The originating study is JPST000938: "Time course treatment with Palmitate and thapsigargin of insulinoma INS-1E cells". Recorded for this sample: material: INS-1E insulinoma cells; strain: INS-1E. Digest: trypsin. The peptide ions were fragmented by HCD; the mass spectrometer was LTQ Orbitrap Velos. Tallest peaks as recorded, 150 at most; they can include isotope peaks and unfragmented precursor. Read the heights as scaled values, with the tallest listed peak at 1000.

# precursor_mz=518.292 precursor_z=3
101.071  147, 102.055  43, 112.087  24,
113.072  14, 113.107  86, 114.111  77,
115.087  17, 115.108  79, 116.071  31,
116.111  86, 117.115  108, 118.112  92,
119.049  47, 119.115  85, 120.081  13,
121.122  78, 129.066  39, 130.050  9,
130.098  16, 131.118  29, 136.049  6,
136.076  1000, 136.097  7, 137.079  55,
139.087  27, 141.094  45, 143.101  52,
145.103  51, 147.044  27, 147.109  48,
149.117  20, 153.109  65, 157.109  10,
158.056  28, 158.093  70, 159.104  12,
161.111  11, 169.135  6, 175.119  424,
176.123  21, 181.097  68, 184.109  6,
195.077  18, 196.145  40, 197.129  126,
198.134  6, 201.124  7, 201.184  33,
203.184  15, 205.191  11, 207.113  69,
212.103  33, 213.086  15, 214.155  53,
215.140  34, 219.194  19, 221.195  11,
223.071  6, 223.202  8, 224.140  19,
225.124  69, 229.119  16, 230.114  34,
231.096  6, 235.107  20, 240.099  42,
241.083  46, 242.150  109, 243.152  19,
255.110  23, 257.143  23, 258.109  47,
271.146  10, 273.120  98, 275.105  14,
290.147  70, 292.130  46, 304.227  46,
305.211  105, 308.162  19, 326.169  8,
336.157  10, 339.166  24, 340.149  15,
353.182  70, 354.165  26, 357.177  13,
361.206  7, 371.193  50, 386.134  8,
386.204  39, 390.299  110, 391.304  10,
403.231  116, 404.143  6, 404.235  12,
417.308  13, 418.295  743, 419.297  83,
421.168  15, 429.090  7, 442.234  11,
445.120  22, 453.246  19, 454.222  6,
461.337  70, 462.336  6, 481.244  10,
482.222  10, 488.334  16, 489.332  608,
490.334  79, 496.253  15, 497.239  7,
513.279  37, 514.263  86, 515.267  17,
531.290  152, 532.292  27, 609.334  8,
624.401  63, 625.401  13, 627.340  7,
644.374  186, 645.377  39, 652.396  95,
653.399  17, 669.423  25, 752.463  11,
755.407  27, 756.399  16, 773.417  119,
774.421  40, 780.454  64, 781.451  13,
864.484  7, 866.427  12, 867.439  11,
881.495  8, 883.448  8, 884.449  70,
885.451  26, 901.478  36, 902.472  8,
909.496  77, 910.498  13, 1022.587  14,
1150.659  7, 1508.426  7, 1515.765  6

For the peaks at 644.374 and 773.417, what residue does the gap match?
The step is 129.043; glutamate (E) has residue mass 129.043 and matches it.

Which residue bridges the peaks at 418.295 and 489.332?
The gap amounts to 71.037; the matching residue is alanine (A) at residue mass 71.037.

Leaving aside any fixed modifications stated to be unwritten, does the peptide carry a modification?
Yes: an iTRAQ 8-plex tag on the N-terminus.

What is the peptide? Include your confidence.
#1 [iTRAQ8plex]-LAYQELQIDR	0.99

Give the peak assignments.
Y immonium 136.076, b1+ 418.295, b2+ 489.332, y1+ 175.119, y5+ 644.374, y4+ 531.290, Q immonium 101.071, y6+ 773.417, y3+ 403.231, a1+ 390.299, internal LQ 242.150, reporter 117.115, tag ion 305.211, y2-NH3+ 273.120, b3+ 652.396, reporter 118.112, reporter 116.111, y4-NH3+ 514.263, reporter 113.107, reporter 119.115, b1+ 13C 419.297, b2+ 13C 490.334, reporter 115.108, reporter 121.122, b5+ 909.496, reporter 114.111, y1-NH3+ 158.093, y7-NH3+ 884.449, internal QEL-H2O 353.182, y2+ 290.147, a2+ 461.337, internal AY-CO 207.113, b4+ 780.454, a3+ 624.401, Y immonium 13C 137.079, internal LQ-CO 214.155, internal QEL 371.193, internal QE 258.109, internal YQ 292.130, E immonium 102.055, internal QE-H2O 240.099, y6+ 13C 774.421, y5+ 13C 645.377, y3-NH3+ 386.204, y4-H2O+ 513.279, y7+ 901.478, internal QE-CO 230.114, y4+ 13C 532.292, y6-H2O+ 755.407, y7-NH3+ 13C 885.451, R-NH3 immonium 112.087, y4-H2O++ 257.143, y1+ 13C 176.123, internal AY 235.107, internal LQ 13C 243.152, b3+ 13C 653.399, y4-NH3+ 13C 515.267, y6-NH3+ 756.399, internal ID 229.119, internal YQE 421.168, b6+ 1022.587, b4+ 13C 781.451, internal QID 357.177, a3+ 13C 625.401, b5+ 13C 910.498, y3+ 13C 404.235, a4+ 752.463, y7-H2O++ 442.234, y1-H2O+ 157.109, a1+ 13C 391.304, a5+ 881.495, y7+ 13C 902.472, y5-NH3+ 627.340, internal ID-CO 201.124, a2+ 13C 462.336

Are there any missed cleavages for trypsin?
Missed cleavages: none.

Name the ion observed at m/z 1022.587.
The ion b6+ gives the peak at m/z 1022.587; it corresponds to the first 6 residues (LAYQEL), charge 1+.